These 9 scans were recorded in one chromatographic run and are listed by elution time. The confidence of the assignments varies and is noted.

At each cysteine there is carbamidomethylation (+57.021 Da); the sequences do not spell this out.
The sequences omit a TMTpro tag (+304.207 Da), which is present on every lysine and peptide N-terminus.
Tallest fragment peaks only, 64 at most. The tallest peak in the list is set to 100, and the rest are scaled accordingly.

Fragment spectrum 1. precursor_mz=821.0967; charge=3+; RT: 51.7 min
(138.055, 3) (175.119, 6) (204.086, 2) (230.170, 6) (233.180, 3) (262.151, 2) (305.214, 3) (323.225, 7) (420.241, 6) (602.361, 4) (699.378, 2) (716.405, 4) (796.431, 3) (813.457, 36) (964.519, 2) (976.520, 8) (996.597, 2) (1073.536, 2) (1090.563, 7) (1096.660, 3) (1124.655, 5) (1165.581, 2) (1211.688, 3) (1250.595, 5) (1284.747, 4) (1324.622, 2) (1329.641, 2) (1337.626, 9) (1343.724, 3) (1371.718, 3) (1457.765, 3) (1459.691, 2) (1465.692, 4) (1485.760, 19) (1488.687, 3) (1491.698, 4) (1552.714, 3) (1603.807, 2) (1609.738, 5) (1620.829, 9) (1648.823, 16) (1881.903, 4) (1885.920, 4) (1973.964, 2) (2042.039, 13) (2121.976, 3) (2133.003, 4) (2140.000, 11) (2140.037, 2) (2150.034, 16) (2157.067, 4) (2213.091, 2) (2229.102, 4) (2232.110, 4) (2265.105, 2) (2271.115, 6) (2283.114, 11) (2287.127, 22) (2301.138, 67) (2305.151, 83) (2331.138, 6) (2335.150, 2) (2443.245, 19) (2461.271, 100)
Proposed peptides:
- DKGSQSCNYPNGGLLSR (high)
Chemical formula: C91[13C]14H171N27[15N]4O34S
Mass error: +0.3 ppm
Explained intensity: 48%
Peaks accounted for:
(138.055, 3)[?] (175.119, 6)[y1+] (204.086, 2)[?] (230.170, 6)[?] (233.180, 3)[?] (262.151, 2)[y2+] (305.214, 3)[tag ion] (323.225, 7)[?] (420.241, 6)[b1+] (602.361, 4)[y6+] (699.378, 2)[y7-NH3+] (716.405, 4)[y7+] (796.431, 3)[y8-NH3+] (813.457, 36)[y8+] (964.519, 2)[?] (976.520, 8)[y9+] (996.597, 2)[b4+] (1073.536, 2)[y10-NH3+] (1090.563, 7)[y10+] (1096.660, 3)[a5+] (1124.655, 5)[b5+] (1165.581, 2)[?] (1211.688, 3)[b6+] (1250.595, 5)[y11+] (1284.747, 4)[?] (1324.622, 2)[?] (1329.641, 2)[?] (1337.626, 9)[y12+] (1343.724, 3)[a7+] (1371.718, 3)[b7+] (1457.765, 3)[a8+] (1459.691, 2)[?] (1465.692, 4)[y13+] (1485.760, 19)[b8+] (1488.687, 3)[?] (1491.698, 4)[?] (1552.714, 3)[y14+] (1603.807, 2)[?] (1609.738, 5)[y15+] (1620.829, 9)[a9+] (1648.823, 16)[b9+] (1881.903, 4)[?] (1885.920, 4)[?] (1973.964, 2)[b13+] (2042.039, 13)[y16+] (2121.976, 3)[?] (2133.003, 4)[?] (2140.000, 11)[?] (2140.037, 2)[?] (2150.034, 16)[?] (2157.067, 4)[?] (2213.091, 2)[?] (2229.102, 4)[?] (2232.110, 4)[?] (2265.105, 2)[?] (2271.115, 6)[?] (2283.114, 11)[?] (2287.127, 22)[?] (2301.138, 67)[?] (2305.151, 83)[?] (2331.138, 6)[?] (2335.150, 2)[?] (2443.245, 19)[?] (2461.271, 100)[precursor+]

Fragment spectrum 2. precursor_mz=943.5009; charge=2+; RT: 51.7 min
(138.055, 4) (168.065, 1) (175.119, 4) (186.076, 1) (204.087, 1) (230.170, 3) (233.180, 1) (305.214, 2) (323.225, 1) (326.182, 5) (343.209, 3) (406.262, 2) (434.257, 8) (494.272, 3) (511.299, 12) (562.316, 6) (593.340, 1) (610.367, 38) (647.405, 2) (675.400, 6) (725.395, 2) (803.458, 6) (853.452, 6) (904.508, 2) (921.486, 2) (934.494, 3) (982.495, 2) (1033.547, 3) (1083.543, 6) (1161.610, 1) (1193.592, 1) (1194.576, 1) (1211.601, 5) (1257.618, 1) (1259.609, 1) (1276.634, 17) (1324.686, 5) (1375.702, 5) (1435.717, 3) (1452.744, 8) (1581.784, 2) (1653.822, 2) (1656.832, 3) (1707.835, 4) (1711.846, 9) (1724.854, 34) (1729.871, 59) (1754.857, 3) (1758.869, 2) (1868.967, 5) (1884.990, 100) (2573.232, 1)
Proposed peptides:
- EQLQTEQDVPAPAR (high)
Chemical formula: C74[13C]7H133N21[15N]2O28
Mass error: +0.3 ppm
Explained intensity: 42%
Peaks accounted for:
(138.055, 4)[?] (168.065, 1)[?] (175.119, 4)[y1+] (186.076, 1)[?] (204.087, 1)[?] (230.170, 3)[?] (233.180, 1)[?] (305.214, 2)[tag ion] (323.225, 1)[?] (326.182, 5)[y3-NH3+] (343.209, 3)[y3+] (406.262, 2)[a1+] (434.257, 8)[b1+] (494.272, 3)[y5-NH3+] (511.299, 12)[y5+] (562.316, 6)[b2+] (593.340, 1)[y6-NH3+] (610.367, 38)[y6+] (647.405, 2)[a3+] (675.400, 6)[b3+] (725.395, 2)[y7+] (803.458, 6)[b4+] (853.452, 6)[y8+] (904.508, 2)[b5+] (921.486, 2)[?] (934.494, 3)[precursor-H2O++] (982.495, 2)[y9+] (1033.547, 3)[b6+] (1083.543, 6)[y10+] (1161.610, 1)[b7+] (1193.592, 1)[y11-H2O+] (1194.576, 1)[y11-NH3+] (1211.601, 5)[y11+] (1257.618, 1)[?] (1259.609, 1)[b8-NH3+] (1276.634, 17)[b8+] (1324.686, 5)[y12+] (1375.702, 5)[b9+] (1435.717, 3)[y13-NH3+] (1452.744, 8)[y13+] (1581.784, 2)[?] (1653.822, 2)[?] (1656.832, 3)[?] (1707.835, 4)[?] (1711.846, 9)[?] (1724.854, 34)[?] (1729.871, 59)[?] (1754.857, 3)[?] (1758.869, 2)[?] (1868.967, 5)[?] (1884.990, 100)[?] (2573.232, 1)[?]

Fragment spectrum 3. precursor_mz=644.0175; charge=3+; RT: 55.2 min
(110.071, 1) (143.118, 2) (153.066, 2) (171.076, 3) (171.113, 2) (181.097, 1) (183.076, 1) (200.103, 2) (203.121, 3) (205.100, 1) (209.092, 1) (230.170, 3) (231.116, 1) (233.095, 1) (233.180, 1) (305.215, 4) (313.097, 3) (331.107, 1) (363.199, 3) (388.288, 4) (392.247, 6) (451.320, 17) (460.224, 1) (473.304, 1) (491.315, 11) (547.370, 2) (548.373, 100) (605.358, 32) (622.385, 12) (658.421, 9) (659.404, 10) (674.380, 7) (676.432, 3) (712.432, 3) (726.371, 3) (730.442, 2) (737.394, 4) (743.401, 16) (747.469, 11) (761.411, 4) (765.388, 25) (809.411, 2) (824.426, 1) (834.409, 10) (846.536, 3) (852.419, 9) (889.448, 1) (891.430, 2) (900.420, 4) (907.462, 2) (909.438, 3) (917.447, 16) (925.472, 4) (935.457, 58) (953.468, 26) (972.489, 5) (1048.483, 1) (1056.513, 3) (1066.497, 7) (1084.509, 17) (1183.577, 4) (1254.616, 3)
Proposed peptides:
- SVNCSTMVAQPK (high)
Chemical formula: C69[13C]14H142N18[15N]4O25S2
Mass error: -0.1 ppm
Explained intensity: 78%
From protein: Septin (Septin7, A2VCW8)
Position in protein: 14-25
Peaks accounted for:
(110.071, 1)[?] (143.118, 2)[int. VA-CO] (153.066, 2)[?] (171.076, 3)[?] (171.113, 2)[int. VA] (181.097, 1)[?] (183.076, 1)[?] (200.103, 2)[int. AQ] (203.121, 3)[int. MV-CO] (205.100, 1)[int. TM-CO] (209.092, 1)[?] (230.170, 3)[?] (231.116, 1)[int. MV] (233.095, 1)[int. TM] (233.180, 1)[?] (305.215, 4)[tag ion] (313.097, 3)[?] (331.107, 1)[?] (363.199, 3)[?] (388.288, 4)[?] (392.247, 6)[b1+] (451.320, 17)[y1+] (460.224, 1)[?] (473.304, 1)[b2-H2O+] (491.315, 11)[b2+] (547.370, 2)[?] (548.373, 100)[y2+] (605.358, 32)[b3+] (622.385, 12)[?] (658.421, 9)[y3-H2O+] (659.404, 10)[y3-NH3+] (674.380, 7)[?] (676.432, 3)[y3+] (712.432, 3)[?] (726.371, 3)[?] (730.442, 2)[y4-NH3+] (737.394, 4)[a4+] (743.401, 16)[?] (747.469, 11)[y4+] (761.411, 4)[?] (765.388, 25)[b4+] (809.411, 2)[?] (824.426, 1)[a5+] (834.409, 10)[b5-H2O+] (846.536, 3)[y5+] (852.419, 9)[b5+] (889.448, 1)[?] (891.430, 2)[?] (900.420, 4)[?] (907.462, 2)[?] (909.438, 3)[?] (917.447, 16)[?] (925.472, 4)[a6+] (935.457, 58)[b6-H2O+] (953.468, 26)[b6+] (972.489, 5)[?] (1048.483, 1)[?] (1056.513, 3)[a7+] (1066.497, 7)[b7-H2O+] (1084.509, 17)[b7+] (1183.577, 4)[b8+] (1254.616, 3)[b9+]

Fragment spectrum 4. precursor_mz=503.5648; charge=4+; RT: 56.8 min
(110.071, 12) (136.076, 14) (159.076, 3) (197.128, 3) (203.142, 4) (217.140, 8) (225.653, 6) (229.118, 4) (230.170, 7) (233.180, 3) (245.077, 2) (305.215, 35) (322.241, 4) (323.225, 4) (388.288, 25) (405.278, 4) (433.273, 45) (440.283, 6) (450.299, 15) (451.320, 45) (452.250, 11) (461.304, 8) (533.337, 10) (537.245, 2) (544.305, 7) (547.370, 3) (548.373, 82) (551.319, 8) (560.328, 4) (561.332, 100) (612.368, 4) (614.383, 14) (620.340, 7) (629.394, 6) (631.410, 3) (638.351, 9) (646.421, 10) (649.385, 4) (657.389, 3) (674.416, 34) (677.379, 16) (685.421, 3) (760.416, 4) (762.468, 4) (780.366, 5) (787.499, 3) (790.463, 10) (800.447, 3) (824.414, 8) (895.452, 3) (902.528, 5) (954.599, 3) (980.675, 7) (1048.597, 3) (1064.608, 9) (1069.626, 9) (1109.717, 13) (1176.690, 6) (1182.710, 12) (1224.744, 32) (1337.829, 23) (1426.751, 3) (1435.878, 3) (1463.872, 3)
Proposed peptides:
- QQILDEKPK (high)
Chemical formula: C72[13C]21H158N16[15N]6O25
Mass error: +0.3 ppm
Explained intensity: 64%
From protein: 1-phosphatidylinositol 4,5-bisphosphate phosphodiesterase beta-1 (Plcb1, P10687)
Position in protein: 1133-1141
Peaks accounted for:
(110.071, 12)[?] (136.076, 14)[?] (159.076, 3)[?] (197.128, 3)[?] (203.142, 4)[?] (217.140, 8)[?] (225.653, 6)[?] (229.118, 4)[int. LD] (230.170, 7)[?] (233.180, 3)[?] (245.077, 2)[int. DE] (305.215, 35)[tag ion] (322.241, 4)[?] (323.225, 4)[?] (388.288, 25)[?] (405.278, 4)[a1+] (433.273, 45)[b1+] (440.283, 6)[?] (450.299, 15)[?] (451.320, 45)[y1+] (452.250, 11)[?] (461.304, 8)[?] (533.337, 10)[a2+] (537.245, 2)[?] (544.305, 7)[b2-NH3+] (547.370, 3)[?] (548.373, 82)[y2+] (551.319, 8)[?] (560.328, 4)[?] (561.332, 100)[b2+] (612.368, 4)[?] (614.383, 14)[?] (620.340, 7)[?] (629.394, 6)[?] (631.410, 3)[?] (638.351, 9)[?] (646.421, 10)[a3+] (649.385, 4)[?] (657.389, 3)[b3-NH3+] (674.416, 34)[b3+] (677.379, 16)[int. DEK] (685.421, 3)[?] (760.416, 4)[?] (762.468, 4)[?] (780.366, 5)[?] (787.499, 3)[b4+] (790.463, 10)[int. LDEK] (800.447, 3)[?] (824.414, 8)[?] (895.452, 3)[?] (902.528, 5)[b5+] (954.599, 3)[?] (980.675, 7)[y3+] (1048.597, 3)[?] (1064.608, 9)[?] (1069.626, 9)[?] (1109.717, 13)[y4+] (1176.690, 6)[?] (1182.710, 12)[?] (1224.744, 32)[y5+] (1337.829, 23)[y6+] (1426.751, 3)[?] (1435.878, 3)[a7+] (1463.872, 3)[b7+]

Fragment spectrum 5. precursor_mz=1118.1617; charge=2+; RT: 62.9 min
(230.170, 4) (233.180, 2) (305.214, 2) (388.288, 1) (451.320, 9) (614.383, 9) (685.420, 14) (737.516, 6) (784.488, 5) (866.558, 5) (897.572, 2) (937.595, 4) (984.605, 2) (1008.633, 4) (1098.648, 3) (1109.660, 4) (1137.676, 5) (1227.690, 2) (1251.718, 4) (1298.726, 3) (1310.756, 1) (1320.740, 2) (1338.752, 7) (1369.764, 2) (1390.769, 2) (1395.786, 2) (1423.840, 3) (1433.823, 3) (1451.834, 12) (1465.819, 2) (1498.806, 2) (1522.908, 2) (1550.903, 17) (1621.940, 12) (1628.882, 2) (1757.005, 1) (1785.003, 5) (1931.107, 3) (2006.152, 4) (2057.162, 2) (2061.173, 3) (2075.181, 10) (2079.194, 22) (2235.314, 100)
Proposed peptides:
- KEAAENSLVAYK (high)
Chemical formula: C82[13C]21H170N18[15N]6O29
Mass error: -0.2 ppm
Explained intensity: 80%
From protein: 14-3-3 protein epsilon (Ywhae, P62260)
Position in protein: 142-153
Peaks accounted for:
(230.170, 4)[?] (233.180, 2)[?] (305.214, 2)[tag ion] (388.288, 1)[?] (451.320, 9)[y1+] (614.383, 9)[y2+] (685.420, 14)[y3+] (737.516, 6)[b1+] (784.488, 5)[y4+] (866.558, 5)[b2+] (897.572, 2)[y5+] (937.595, 4)[b3+] (984.605, 2)[y6+] (1008.633, 4)[b4+] (1098.648, 3)[y7+] (1109.660, 4)[?] (1137.676, 5)[b5+] (1227.690, 2)[y8+] (1251.718, 4)[b6+] (1298.726, 3)[y9+] (1310.756, 1)[a7+] (1320.740, 2)[b7-H2O+] (1338.752, 7)[b7+] (1369.764, 2)[y10+] (1390.769, 2)[?] (1395.786, 2)[?] (1423.840, 3)[a8+] (1433.823, 3)[b8-H2O+] (1451.834, 12)[b8+] (1465.819, 2)[?] (1498.806, 2)[y11+] (1522.908, 2)[a9+] (1550.903, 17)[b9+] (1621.940, 12)[b10+] (1628.882, 2)[?] (1757.005, 1)[a11+] (1785.003, 5)[b11+] (1931.107, 3)[?] (2006.152, 4)[?] (2057.162, 2)[?] (2061.173, 3)[?] (2075.181, 10)[?] (2079.194, 22)[?] (2235.314, 100)[precursor+]

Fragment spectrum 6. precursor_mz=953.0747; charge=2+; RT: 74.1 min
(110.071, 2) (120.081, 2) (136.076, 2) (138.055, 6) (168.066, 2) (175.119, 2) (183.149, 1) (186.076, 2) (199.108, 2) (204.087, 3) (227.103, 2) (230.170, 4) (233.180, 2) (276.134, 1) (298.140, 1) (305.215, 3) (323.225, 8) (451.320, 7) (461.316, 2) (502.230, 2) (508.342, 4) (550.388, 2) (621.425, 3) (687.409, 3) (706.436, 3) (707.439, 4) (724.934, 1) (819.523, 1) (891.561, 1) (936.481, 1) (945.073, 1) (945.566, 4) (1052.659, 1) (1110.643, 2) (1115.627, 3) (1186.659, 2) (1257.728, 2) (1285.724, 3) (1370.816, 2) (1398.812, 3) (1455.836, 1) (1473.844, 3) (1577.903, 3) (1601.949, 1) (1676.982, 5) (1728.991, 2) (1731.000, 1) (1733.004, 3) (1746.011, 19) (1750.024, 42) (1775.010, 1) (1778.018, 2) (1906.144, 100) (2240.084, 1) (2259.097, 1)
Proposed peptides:
- RPEQAVEAVLGK (fairly high)
Chemical formula: C72[13C]14H147N19[15N]4O24
Mass error: +0.4 ppm
Explained intensity: 8%
From protein: Lethal(2) giant larvae protein homolog 1 (Llgl1, Q8K4K5)
Position in protein: 768-779
Peaks accounted for:
(110.071, 2)[?] (120.081, 2)[?] (136.076, 2)[?] (138.055, 6)[?] (168.066, 2)[?] (175.119, 2)[?] (183.149, 1)[?] (186.076, 2)[?] (199.108, 2)[?] (204.087, 3)[?] (227.103, 2)[?] (230.170, 4)[?] (233.180, 2)[?] (276.134, 1)[?] (298.140, 1)[?] (305.215, 3)[tag ion] (323.225, 8)[?] (451.320, 7)[y1+] (461.316, 2)[b1+] (502.230, 2)[?] (508.342, 4)[y2+] (550.388, 2)[?] (621.425, 3)[y3+] (687.409, 3)[b3+] (706.436, 3)[?] (707.439, 4)[?] (724.934, 1)[?] (819.523, 1)[?] (891.561, 1)[?] (936.481, 1)[?] (945.073, 1)[?] (945.566, 4)[?] (1052.659, 1)[?] (1110.643, 2)[?] (1115.627, 3)[?] (1186.659, 2)[?] (1257.728, 2)[?] (1285.724, 3)[?] (1370.816, 2)[?] (1398.812, 3)[?] (1455.836, 1)[?] (1473.844, 3)[?] (1577.903, 3)[?] (1601.949, 1)[?] (1676.982, 5)[?] (1728.991, 2)[?] (1731.000, 1)[?] (1733.004, 3)[?] (1746.011, 19)[?] (1750.024, 42)[?] (1775.010, 1)[?] (1778.018, 2)[?] (1906.144, 100)[?] (2240.084, 1)[?] (2259.097, 1)[?]

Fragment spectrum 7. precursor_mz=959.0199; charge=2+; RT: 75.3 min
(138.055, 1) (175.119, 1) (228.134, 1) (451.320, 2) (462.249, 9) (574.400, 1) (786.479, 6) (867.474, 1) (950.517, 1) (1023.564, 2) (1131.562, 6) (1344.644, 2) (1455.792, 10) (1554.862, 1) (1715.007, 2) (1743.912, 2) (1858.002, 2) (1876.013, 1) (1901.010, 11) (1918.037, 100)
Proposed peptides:
- LRPDFGGPPVDVGMR (fairly high)
Chemical formula: C79[13C]7H138N22[15N]2O23S
Mass error: -0.5 ppm
Explained intensity: 22%
From protein: Gamma-aminobutyric acid receptor subunit beta-1 (Gabrb1, P15431)
Position in protein: 52-66
Peaks accounted for:
(138.055, 1)[?] (175.119, 1)[y1+] (228.134, 1)[?] (451.320, 2)[?] (462.249, 9)[y4+] (574.400, 1)[b2+] (786.479, 6)[b4+] (867.474, 1)[?] (950.517, 1)[?] (1023.564, 2)[?] (1131.562, 6)[y11+] (1344.644, 2)[?] (1455.792, 10)[b11+] (1554.862, 1)[b12+] (1715.007, 2)[?] (1743.912, 2)[?] (1858.002, 2)[?] (1876.013, 1)[?] (1901.010, 11)[?] (1918.037, 100)[?]

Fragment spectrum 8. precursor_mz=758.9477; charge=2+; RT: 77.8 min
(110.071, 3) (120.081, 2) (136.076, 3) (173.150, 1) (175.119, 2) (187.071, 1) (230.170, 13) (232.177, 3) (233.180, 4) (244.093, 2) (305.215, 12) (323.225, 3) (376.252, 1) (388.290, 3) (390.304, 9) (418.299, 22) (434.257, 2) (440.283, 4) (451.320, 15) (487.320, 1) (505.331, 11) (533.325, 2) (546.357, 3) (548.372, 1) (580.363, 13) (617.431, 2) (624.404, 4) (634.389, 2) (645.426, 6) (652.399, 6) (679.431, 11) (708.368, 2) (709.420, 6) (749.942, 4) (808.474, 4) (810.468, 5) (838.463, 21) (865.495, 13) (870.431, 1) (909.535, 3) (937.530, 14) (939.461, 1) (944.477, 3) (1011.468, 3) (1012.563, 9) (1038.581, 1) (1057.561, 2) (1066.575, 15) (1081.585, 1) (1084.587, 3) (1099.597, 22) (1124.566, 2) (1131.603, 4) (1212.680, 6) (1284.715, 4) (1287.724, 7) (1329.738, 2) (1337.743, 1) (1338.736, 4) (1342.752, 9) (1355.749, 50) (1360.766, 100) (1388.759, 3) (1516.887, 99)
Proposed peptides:
- LGSFVEEK (medium)
Peaks accounted for:
(110.071, 3)[?] (120.081, 2)[imm F] (136.076, 3)[?] (173.150, 1)[?] (175.119, 2)[?] (187.071, 1)[?] (230.170, 13)[?] (232.177, 3)[?] (233.180, 4)[?] (244.093, 2)[?] (305.215, 12)[tag ion] (323.225, 3)[?] (376.252, 1)[?] (388.290, 3)[?] (390.304, 9)[a1+] (418.299, 22)[b1+] (434.257, 2)[?] (440.283, 4)[?] (451.320, 15)[y1+] (487.320, 1)[?] (505.331, 11)[?] (533.325, 2)[?] (546.357, 3)[?] (548.372, 1)[?] (580.363, 13)[y2+] (617.431, 2)[?] (624.404, 4)[?] (634.389, 2)[?] (645.426, 6)[?] (652.399, 6)[?] (679.431, 11)[?] (708.368, 2)[?] (709.420, 6)[b4+] (749.942, 4)[precursor-H2O++] (808.474, 4)[?] (810.468, 5)[?] (838.463, 21)[?] (865.495, 13)[?] (870.431, 1)[?] (909.535, 3)[a6+] (937.530, 14)[b6+] (939.461, 1)[?] (944.477, 3)[?] (1011.468, 3)[?] (1012.563, 9)[?] (1038.581, 1)[a7+] (1057.561, 2)[?] (1066.575, 15)[b7+] (1081.585, 1)[y7-H2O+] (1084.587, 3)[?] (1099.597, 22)[y7+] (1124.566, 2)[?] (1131.603, 4)[?] (1212.680, 6)[?] (1284.715, 4)[?] (1287.724, 7)[?] (1329.738, 2)[?] (1337.743, 1)[?] (1338.736, 4)[?] (1342.752, 9)[?] (1355.749, 50)[?] (1360.766, 100)[?] (1388.759, 3)[?] (1516.887, 99)[precursor+]

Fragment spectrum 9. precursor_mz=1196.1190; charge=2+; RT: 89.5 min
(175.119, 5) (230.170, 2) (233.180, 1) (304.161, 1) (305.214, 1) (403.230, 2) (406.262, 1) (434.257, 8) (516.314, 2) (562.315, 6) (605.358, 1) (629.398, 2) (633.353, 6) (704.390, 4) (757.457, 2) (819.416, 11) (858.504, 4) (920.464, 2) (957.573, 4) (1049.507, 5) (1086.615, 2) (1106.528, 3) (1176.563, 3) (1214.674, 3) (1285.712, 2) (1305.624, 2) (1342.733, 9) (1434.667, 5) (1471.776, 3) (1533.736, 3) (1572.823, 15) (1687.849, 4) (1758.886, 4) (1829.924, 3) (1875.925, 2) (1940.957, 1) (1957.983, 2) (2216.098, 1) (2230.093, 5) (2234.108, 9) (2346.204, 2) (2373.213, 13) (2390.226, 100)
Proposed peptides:
- EQAADTEGAQEVTQLLVER (high)
Chemical formula: C94[13C]7H168N26[15N]2O38
Mass error: -0.6 ppm
Explained intensity: 49%
From protein: AP-3 complex subunit delta-1 (Ap3d1, F7F0K5)
Position in protein: 538-556
Peaks accounted for:
(175.119, 5)[y1+] (230.170, 2)[?] (233.180, 1)[?] (304.161, 1)[y2+] (305.214, 1)[tag ion] (403.230, 2)[y3+] (406.262, 1)[a1+] (434.257, 8)[b1+] (516.314, 2)[y4+] (562.315, 6)[b2+] (605.358, 1)[a3+] (629.398, 2)[y5+] (633.353, 6)[b3+] (704.390, 4)[b4+] (757.457, 2)[y6+] (819.416, 11)[b5+] (858.504, 4)[y7+] (920.464, 2)[b6+] (957.573, 4)[y8+] (1049.507, 5)[b7+] (1086.615, 2)[y9+] (1106.528, 3)[b8+] (1176.563, 3)[?] (1214.674, 3)[y10+] (1285.712, 2)[y11+] (1305.624, 2)[b10+] (1342.733, 9)[y12+] (1434.667, 5)[b11+] (1471.776, 3)[y13+] (1533.736, 3)[b12+] (1572.823, 15)[y14+] (1687.849, 4)[y15+] (1758.886, 4)[y16+] (1829.924, 3)[y17+] (1875.925, 2)[b15+] (1940.957, 1)[y18-NH3+] (1957.983, 2)[y18+] (2216.098, 1)[?] (2230.093, 5)[?] (2234.108, 9)[?] (2346.204, 2)[?] (2373.213, 13)[?] (2390.226, 100)[?]

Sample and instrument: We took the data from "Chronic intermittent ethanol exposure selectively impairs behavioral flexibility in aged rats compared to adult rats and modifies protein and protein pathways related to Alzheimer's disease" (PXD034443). Material from Rattus norvegicus was analysed. The sample: material: hippocampus; time: young adult (8 weeks old at start); tmt mix: ethanol gavage and water gavage rats; fraction: 7. Enzymatic digestion was performed using trypsin. Instrument | Q Exactive HF.